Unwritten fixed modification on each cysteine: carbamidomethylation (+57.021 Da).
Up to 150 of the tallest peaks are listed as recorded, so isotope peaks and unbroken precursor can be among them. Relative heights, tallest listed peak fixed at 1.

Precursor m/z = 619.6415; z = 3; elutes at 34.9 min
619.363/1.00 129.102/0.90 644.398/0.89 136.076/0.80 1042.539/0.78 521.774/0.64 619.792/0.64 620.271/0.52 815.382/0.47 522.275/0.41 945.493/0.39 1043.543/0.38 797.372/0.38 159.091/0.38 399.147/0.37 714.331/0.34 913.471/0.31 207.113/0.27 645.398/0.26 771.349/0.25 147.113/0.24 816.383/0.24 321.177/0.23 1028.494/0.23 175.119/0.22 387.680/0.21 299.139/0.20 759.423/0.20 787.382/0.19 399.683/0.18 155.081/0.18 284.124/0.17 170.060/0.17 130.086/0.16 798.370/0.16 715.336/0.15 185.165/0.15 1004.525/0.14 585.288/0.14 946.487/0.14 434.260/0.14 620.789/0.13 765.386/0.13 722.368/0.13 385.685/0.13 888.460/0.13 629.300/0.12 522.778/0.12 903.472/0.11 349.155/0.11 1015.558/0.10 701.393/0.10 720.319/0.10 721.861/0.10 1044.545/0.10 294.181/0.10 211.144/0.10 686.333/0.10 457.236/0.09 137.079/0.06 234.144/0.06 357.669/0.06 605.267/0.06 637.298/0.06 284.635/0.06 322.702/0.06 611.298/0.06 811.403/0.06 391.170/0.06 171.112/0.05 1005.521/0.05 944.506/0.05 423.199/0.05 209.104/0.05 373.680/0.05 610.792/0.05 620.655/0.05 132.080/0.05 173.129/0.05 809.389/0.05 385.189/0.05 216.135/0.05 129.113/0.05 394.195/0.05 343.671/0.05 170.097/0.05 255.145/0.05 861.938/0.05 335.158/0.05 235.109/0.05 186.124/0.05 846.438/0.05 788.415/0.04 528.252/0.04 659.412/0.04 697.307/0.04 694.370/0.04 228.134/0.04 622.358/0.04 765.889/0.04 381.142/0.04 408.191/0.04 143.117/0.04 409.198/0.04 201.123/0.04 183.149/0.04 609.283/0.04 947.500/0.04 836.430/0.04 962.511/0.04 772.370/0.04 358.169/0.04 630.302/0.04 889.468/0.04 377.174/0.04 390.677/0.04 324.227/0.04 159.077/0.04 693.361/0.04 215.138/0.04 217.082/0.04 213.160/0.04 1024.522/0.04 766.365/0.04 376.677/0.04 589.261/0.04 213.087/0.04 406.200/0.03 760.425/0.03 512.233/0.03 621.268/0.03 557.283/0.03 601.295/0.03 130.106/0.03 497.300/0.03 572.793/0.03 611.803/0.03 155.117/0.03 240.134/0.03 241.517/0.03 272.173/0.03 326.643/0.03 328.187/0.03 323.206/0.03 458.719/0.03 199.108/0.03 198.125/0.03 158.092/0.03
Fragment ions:
  129.102 y1-18
  644.398 y6
  1042.539 y10
  521.774 y10(2+)
  815.382 b7
  522.275 y10(2+) 13C
  945.493 y9
  1043.543 y10 13C
  797.372 b7-18
  159.091 Imm-W
  714.331 b6
  645.398 y6 13C
  147.113 y1
  816.383 b7 13C
  321.177 y3
  759.423 y7
  787.382 a7
  399.683 b7-17(2+)
  155.081 internal PG
  284.124 internal PGE
  130.086 y1-17
  798.370 b7-18 13C
  715.336 b6 13C
  585.288 b5
  434.260 y4
  888.460 y8
  522.778 y10(2+) 13C2
  349.155 b6-17(2+)
  1044.545 y10 13C2
  211.144 internal PL
  686.333 a6
  234.144 y2
  357.669 b6(2+)
  284.635 b5-17(2+)
  322.702 y6(2+)
  171.112 internal TP-28
  173.129 internal LS-28
  216.135 y2-18
  129.113 Imm-R
  697.307 b6-17
  408.191 b7(2+)
  201.123 internal LS
  183.149 internal PL-28
  609.283 internal PGEDPL
  358.169 b6(2+) 13C
  889.468 y8 13C
  324.227 internal PLL
  1024.522 y10-18
  213.087 internal DP
  760.425 y7 13C
  130.106 y1-18 13C
  323.206 y6(2+) 13C
  199.108 internal TP
Sequence: WGRGQETPGEDPLLSSK
Assignment confidence: 99%
Next best: nothing close
Monoisotopic mass: 1855.9064 Da | Error: -2.0 ppm | Explained intensity: 51% | Bonds covered: 11 of 16 | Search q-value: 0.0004 | Stretches of unproven order: W1-Q5, P12-L13

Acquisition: Peptides were produced with trypsin as the protease. Spectrometer: Q Exactive HF.